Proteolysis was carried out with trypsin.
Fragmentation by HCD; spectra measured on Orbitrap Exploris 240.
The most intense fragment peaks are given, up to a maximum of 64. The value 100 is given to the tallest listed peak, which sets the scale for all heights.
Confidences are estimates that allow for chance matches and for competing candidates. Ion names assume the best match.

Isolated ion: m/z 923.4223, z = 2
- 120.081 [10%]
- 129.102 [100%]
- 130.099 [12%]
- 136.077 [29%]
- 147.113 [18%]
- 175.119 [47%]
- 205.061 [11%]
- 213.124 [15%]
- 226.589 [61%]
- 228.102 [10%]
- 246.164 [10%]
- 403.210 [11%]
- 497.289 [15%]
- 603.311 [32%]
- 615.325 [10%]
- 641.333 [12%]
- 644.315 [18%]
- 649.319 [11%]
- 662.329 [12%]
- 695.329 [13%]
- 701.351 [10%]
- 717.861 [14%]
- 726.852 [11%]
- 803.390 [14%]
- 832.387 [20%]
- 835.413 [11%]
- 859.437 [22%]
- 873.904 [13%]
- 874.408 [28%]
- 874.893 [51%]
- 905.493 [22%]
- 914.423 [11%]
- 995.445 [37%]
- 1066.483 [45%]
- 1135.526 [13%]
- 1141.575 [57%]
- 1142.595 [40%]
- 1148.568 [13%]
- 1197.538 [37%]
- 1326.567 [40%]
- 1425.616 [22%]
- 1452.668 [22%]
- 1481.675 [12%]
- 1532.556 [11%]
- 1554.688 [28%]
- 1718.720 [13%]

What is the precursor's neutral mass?
With 1.00728 as the proton mass, (m/z − 1.00728) × 2 = 1844.830 Da.

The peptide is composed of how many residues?
Peptide length = 15 residues.

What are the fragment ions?
136.077 immonium Y, 175.119 y1+, 603.311 y5+, 649.319 b5+, 832.387 y7+, 914.423 parent-H2O++, 995.445 y8+, 1066.483 y9+, 1197.538 y10+, 1326.567 y11+, 1425.616 y12+, 1554.688 y13+

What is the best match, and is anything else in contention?
KYEVEMAYNDGELER (confidence 0.99)